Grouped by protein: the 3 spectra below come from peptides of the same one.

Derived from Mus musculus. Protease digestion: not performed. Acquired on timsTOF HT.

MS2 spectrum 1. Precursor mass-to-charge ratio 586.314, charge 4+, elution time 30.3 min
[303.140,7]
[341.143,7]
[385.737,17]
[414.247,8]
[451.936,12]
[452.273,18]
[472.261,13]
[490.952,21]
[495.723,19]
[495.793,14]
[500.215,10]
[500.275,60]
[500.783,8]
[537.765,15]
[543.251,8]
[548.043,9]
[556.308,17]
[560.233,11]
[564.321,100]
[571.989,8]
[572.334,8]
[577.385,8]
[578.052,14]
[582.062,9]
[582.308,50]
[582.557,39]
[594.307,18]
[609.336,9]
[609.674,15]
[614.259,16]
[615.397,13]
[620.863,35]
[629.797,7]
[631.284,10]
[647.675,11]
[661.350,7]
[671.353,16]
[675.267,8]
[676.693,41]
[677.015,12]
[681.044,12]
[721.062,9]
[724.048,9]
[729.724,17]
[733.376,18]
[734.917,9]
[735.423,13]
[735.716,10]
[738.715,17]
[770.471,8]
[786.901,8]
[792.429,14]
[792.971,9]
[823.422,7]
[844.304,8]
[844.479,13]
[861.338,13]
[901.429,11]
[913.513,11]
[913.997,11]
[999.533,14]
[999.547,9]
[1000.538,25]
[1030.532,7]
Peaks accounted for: 303.140 (y2 +FH) | 572.334 (y4 +RL) | 770.471 (y6 +VV) | 385.737 (y6²⁺) | 999.533 (y9 +GGD) | 500.275 (y9²⁺) | 564.321 (y10²⁺ +K) | 620.863 (y11²⁺ +L) | 414.247 (y11³⁺) | 451.936 (y12³⁺ +I) | 734.917 (y13²⁺ +D) | 792.429 (y14²⁺ +D) | 913.513 (y16²⁺ +NK) | 609.336 (y16³⁺) | 647.675 (y17³⁺ +D) | 676.693 (y18³⁺ +S) | 738.715 (y19³⁺ +W) | 631.284 (b5) | 786.901 (b14²⁺) | 729.724 (b19³⁺) | 500.215 (b4-NH3) | 614.259 (b5-NH3) | 543.251 (b9-NH3²⁺) | 582.062 (parent-NH3⁴⁺) | 452.273 (y12³⁺ 13C) | 609.674 (y16³⁺ 13C) | 735.423 (y13²⁺ 13C)
Likeliest peptide: KWSDNKDDILKGGDVVRLFH
Reliability: 0.99

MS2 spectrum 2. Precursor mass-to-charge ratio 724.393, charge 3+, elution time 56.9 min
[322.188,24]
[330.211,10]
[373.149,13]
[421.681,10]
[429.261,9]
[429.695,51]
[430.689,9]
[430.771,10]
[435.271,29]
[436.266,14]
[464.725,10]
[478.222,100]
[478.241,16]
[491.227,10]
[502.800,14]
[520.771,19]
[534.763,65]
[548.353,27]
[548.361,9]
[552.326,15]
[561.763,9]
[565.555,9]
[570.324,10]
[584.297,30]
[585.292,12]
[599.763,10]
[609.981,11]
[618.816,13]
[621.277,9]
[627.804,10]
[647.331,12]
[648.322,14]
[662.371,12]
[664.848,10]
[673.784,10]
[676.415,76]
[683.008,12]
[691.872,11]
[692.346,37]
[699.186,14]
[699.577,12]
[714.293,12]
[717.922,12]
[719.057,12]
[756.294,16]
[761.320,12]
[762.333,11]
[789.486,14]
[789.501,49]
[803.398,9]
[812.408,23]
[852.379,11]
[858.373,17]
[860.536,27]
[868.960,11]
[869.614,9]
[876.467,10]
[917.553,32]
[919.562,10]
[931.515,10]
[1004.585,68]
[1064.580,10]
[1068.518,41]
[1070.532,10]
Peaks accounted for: 322.188 (y2 +FR) | 435.271 (y3 +L) | 548.353 (y4 +L) | 676.415 (y5 +Q) | 789.501 (y6 +L) | 860.536 (y7 +A) | 430.771 (y7²⁺) | 917.553 (y8 +G) | 1004.585 (y9 +S) | 502.800 (y9²⁺) | 552.326 (y10²⁺ +V) | 761.320 (b6) | 858.373 (b7 +P) | 429.695 (b7²⁺) | 478.222 (b8²⁺ +P) | 1068.518 (b9 +L) | 534.763 (b9²⁺) | 584.297 (b10²⁺ +V) | 627.804 (b11²⁺ +S) | 812.408 (b15²⁺) | 868.960 (b16²⁺ +L) | 618.816 (b11-H2O²⁺) | 647.331 (b12-H2O²⁺) | 803.398 (b15-H2O²⁺)
Likeliest peptide: LTMHDYPPLVSGALQLLFR
Reliability: 0.99

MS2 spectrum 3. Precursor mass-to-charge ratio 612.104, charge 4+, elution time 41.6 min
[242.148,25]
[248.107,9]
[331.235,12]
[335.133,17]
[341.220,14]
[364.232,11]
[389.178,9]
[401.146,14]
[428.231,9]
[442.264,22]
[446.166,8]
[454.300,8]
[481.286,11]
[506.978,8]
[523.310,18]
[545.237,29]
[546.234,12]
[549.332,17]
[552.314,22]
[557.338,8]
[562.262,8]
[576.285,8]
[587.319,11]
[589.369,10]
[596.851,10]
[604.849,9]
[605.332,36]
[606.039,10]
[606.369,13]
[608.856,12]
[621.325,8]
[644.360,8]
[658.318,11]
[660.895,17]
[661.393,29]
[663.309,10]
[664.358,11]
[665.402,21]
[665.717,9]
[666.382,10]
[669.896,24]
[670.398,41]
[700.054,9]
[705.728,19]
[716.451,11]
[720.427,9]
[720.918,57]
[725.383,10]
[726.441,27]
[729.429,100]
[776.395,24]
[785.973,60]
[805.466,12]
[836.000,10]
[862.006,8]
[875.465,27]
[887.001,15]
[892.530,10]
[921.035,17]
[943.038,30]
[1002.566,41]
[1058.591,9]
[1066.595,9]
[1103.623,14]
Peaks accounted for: 725.383 (y6) | 1103.623 (y9 +HLK) | 552.314 (y9²⁺) | 608.856 (y10²⁺ +L) | 665.402 (y11²⁺ +L) | 729.429 (y12²⁺ +Q) | 785.973 (y13²⁺ +I) | 557.338 (y14³⁺ +V) | 892.530 (y15²⁺ +N) | 921.035 (y16²⁺ +G) | 1002.566 (y17²⁺ +Y) | 1066.595 (y18²⁺ +Q) | 442.264 (b4) | 605.332 (b5 +Y) | 776.395 (b7 +GN) | 875.465 (b8 +V) | 621.325 (y5-NH3) | 720.427 (y12-H2O²⁺) | 720.918 (y12-NH3²⁺) | 587.319 (b5-H2O) | 242.148 (int(IQ)) | 335.133 (int(YGN)) | 341.220 (int(VIQ)) | 364.232 (int(LLH)) | 454.300 (int(VIQL))
Likeliest peptide: TVIQYGNVIQLLHLKSNKYLT
Reliability: 0.99

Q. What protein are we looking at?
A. Inositol 1,4,5-trisphosphate-gated calcium channel ITPR1 (Itpr1, P11881).